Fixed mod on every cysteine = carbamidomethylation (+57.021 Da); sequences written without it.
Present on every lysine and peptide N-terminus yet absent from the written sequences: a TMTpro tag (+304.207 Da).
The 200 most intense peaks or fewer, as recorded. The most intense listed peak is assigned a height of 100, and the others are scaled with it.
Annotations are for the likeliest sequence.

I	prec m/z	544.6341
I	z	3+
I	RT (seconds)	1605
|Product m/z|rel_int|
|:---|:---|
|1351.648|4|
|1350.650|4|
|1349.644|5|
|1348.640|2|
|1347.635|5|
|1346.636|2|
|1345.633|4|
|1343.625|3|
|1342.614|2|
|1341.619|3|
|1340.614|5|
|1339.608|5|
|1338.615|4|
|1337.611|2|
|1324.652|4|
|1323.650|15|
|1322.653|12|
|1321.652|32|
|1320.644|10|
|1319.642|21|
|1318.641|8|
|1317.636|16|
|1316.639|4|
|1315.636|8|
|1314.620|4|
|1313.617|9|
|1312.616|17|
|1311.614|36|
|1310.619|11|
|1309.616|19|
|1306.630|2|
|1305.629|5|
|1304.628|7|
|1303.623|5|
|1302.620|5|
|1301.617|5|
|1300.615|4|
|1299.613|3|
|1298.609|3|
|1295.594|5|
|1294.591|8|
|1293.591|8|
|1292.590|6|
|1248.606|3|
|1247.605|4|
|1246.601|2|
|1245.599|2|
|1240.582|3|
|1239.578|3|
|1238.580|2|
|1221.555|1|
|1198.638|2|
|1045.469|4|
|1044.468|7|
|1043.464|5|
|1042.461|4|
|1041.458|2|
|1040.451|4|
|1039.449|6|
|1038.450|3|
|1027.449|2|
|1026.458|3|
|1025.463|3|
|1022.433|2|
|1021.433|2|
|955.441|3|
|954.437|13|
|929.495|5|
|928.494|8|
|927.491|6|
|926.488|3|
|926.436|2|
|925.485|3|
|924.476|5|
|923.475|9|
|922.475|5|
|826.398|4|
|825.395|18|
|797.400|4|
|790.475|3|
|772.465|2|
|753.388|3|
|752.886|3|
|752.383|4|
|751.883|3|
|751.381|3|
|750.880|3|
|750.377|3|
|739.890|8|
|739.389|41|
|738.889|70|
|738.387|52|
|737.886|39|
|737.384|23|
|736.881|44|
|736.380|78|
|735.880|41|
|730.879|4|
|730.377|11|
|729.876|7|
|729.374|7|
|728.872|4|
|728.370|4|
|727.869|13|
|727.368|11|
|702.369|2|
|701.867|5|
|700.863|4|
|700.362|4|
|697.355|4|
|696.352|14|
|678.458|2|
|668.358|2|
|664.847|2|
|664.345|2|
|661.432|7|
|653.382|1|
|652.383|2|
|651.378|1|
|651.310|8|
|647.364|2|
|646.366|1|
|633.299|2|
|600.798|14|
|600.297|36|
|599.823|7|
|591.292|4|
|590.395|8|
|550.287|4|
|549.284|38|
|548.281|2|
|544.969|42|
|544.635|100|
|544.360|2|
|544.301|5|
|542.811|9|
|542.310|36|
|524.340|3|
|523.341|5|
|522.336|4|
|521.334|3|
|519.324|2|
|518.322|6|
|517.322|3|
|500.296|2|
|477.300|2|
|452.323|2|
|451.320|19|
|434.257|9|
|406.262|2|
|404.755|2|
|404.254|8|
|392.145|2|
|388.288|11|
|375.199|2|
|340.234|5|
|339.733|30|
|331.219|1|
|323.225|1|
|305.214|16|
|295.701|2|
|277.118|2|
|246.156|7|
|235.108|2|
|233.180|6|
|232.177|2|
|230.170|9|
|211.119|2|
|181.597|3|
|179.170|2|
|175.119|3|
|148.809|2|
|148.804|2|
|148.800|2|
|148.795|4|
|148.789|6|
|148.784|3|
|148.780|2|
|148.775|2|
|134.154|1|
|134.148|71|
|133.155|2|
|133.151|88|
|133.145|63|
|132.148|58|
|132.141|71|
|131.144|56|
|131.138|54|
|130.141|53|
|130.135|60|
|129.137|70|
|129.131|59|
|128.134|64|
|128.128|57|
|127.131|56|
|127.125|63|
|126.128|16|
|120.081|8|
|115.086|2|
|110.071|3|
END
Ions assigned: y1+ 451.32 | y3+ 678.46 | y3++ 339.73 | y4++ 404.25 | y6++ 542.31 | y7+ 1198.64 | y7++ 599.82 | b1+ 434.26 | b2+ 549.28 | b3+ 696.35 | b4+ 825.40 | b5+ 954.44 | b7++ 591.29 | y2-NH3+ 590.40 | y2-NH3++ 295.70 | y3-NH3+ 661.43 | y3-NH3++ 331.22 | y4-NH3+ 790.48 | a1+ 406.26 | a3+ 668.36 | a4+ 797.40 | a5+ 926.44 | parent+++ 544.64 | int DFE 392.15 | imm(F) 120.08 | cleaved tag 305.21 | reporter 126.13 | reporter 127.13 | reporter 127.13 | reporter 128.13 | reporter 128.13 | reporter 129.13 | reporter 129.14 | reporter 130.14 | reporter 130.14 | reporter 131.14 | reporter 131.14 | reporter 132.14 | reporter 132.15 | reporter 133.15 | reporter 133.15 | reporter 133.16 | reporter 134.15 | reporter 134.15 | y3++ isotope 340.23 | y4++ isotope 404.76 | y1+ isotope 452.32 | y6++ isotope 542.81 | parent+++ isotope 544.97 | b2+ isotope 550.29 | b3+ isotope 697.36 | b4+ isotope 826.40 | b5+ isotope 955.44
Candidate: EDFEEARK (prob. 0.99)
PTMs: only the fixed ones | Molecular formula: C59[13C]14H116N14[15N]4O23 | Precursor error: -0.4 ppm | Share of listed intensity explained: 55% | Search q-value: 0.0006

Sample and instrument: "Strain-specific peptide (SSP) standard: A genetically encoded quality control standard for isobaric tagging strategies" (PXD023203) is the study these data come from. This one is from Mus musculus. A TMTpro 16-plex reference sample built from liver proteomes of eight genetically divergent mouse strains serves as a standard to measure reporter-ion interference, using peptides carrying strain-specific missense variants. The same mixed standard was injected in triplicate with three acquisition methods (high-resolution MS2, SPS-MS3, real-time-search MS3), each with and without FAIMS ion mobility. Sample conditions: material: liver; mixed channels: liver from 8 mouse strains (129S1/SvImJ, A/J, C57BL/6J, CAST/EiJ, NOD/ShiLtJ, NZO/HlLtJ, PWK/PhJ, WSB/EiJ). Proteolysis: trypsin. MS/MS on Orbitrap Eclipse, fragmentation by HCD.